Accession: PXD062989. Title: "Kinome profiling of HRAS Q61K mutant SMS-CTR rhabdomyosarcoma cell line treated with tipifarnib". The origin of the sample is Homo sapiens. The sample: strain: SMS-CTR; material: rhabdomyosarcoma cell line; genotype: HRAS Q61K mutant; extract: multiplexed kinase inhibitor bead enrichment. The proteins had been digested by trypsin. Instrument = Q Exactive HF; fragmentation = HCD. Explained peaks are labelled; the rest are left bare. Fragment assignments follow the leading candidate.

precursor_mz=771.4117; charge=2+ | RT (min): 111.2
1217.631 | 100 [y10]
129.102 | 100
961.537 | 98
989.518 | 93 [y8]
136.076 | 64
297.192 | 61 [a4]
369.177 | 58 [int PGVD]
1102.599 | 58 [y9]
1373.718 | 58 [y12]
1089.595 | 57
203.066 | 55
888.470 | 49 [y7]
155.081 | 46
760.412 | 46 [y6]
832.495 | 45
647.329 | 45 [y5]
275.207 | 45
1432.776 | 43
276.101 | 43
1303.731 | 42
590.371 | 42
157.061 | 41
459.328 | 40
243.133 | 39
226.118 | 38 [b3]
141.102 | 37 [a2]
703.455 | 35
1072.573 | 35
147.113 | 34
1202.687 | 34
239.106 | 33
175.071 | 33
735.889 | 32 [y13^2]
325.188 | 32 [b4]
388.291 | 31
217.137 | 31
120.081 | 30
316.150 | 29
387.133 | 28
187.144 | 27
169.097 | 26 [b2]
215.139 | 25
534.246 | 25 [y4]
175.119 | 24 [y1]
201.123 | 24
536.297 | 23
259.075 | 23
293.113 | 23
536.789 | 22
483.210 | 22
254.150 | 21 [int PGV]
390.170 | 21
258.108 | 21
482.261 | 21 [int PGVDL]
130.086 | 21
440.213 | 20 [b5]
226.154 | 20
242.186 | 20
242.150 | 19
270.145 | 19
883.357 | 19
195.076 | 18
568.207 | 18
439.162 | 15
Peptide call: APGVDLTQLLNNMR
Match probability: 99%
PTMs: none
Elemental formula: C65H112N20O21S
Cleavages seen: 11 of 13
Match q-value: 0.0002
From protein: Keratin, type I cytoskeletal 10 (KRT10, P13645)
Residues: 309-322
Species: Homo sapiens
Peptide ends: one end was not made by the enzyme
Residues the ladder does not order: N11-M13